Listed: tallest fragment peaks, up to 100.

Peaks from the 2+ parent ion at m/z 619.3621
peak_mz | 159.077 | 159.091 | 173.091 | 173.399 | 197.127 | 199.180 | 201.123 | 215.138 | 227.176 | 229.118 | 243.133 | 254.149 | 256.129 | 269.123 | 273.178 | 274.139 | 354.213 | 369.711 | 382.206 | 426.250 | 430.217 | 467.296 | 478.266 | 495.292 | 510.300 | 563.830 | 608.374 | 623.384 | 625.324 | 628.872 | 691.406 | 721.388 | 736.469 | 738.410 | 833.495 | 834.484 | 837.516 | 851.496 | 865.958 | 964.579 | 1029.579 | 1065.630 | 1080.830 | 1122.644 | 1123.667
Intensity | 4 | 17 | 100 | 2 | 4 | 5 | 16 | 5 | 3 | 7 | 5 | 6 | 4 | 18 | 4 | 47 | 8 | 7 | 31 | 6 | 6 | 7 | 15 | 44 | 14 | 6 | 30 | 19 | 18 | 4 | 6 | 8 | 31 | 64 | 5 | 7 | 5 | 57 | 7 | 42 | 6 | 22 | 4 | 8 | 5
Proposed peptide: DLKPGNILITGP
Match confidence: 0.99
Modifications: none
Formula: C56H96N14O17
Monoisotopic mass: 1236.7078 Da
Error: +1.5 ppm
Share of listed intensity explained: 76%
Backbone bonds with an ion: 7 of 11
Protein's organism: Homo sapiens
Precursor neutral mass: 1236.710 Da
Order not fixed by the main ion series: D1-L2, K3-N6
Peaks accounted for:
  159.077 int. TG
  173.091 y(2)+
  197.127 int. IT-H2O
  199.180 int. IL-CO
  201.123 a(2)+
  215.138 int. IT
  227.176 int. IL
  229.118 b(2)+
  256.129 y(3)-H2O+
  269.123 int. PGN
  274.139 y(3)+
  369.711 b(7)++
  382.206 int. PGNI
  426.250 b(8)++
  495.292 int. PGNIL
  608.374 int. PGNILI
  625.324 b(6)+
  721.388 b(7)-NH3+
  738.410 b(7)+
  833.495 b(8)-H2O+
  834.484 b(8)-NH3+
  851.496 b(8)+
  964.579 b(9)+
  1065.630 b(10)+
  1122.644 b(11)+

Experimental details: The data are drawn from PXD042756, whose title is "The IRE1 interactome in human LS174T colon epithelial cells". The biological source of the sample is Homo sapiens. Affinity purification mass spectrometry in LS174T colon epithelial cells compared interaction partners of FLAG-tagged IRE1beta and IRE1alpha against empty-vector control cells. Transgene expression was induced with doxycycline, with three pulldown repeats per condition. Recorded for this sample: strain: LS174T; material: colon epithelial cell line. Peptides were generated by digestion with trypsin. Instrument = Q Exactive. These are deconvoluted peaks, so an ion of higher charge, the precursor included, can appear at its 1+ m/z.